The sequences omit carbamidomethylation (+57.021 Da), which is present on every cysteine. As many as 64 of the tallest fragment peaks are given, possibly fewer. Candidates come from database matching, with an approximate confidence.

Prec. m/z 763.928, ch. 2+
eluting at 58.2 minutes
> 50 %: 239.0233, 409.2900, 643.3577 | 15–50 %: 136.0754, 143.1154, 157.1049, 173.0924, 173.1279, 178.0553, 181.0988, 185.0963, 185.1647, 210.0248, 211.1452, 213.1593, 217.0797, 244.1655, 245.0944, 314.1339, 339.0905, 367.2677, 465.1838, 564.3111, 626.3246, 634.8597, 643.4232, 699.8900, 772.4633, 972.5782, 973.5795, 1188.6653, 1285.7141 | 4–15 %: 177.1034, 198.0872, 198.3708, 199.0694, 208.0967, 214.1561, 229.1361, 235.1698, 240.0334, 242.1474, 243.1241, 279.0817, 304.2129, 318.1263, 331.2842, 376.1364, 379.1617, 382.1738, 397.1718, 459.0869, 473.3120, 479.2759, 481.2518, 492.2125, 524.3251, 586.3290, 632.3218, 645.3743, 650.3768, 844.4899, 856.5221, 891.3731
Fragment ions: 643.4232 y5; 772.4633 y6; 972.5782 y8; 1188.6653 y10; 1285.7141 y11; 643.3577 y11²⁺; 699.8900 y12²⁺; 242.1474 b3; 586.3290 y10-NH3²⁺; 214.1561 a3; 314.1339 int PSE; 318.1263 int SET
Proposed peptides:
1) GALPSETVENLLRK 0.90
Mods: none
Elemental formula: C66H115N19O22
Calculated mass: 1525.8464 Da
Backbone bonds with an ion: 6 of 13
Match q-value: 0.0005
Residues whose order the peaks leave open: G1-A2, S5-E6, T7-V8, N10-K14

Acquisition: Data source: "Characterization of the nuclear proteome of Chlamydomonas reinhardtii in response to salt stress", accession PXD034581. Species sampled: Chlamydomonas reinhardtii. Recorded for this sample: strain: CC-503 cw92 mt+; material: cells; extract: nuclear proteins; medium: TAP medium; time: 24 h. Digestion of the proteins employed trypsin. Analysis was carried out on maXis.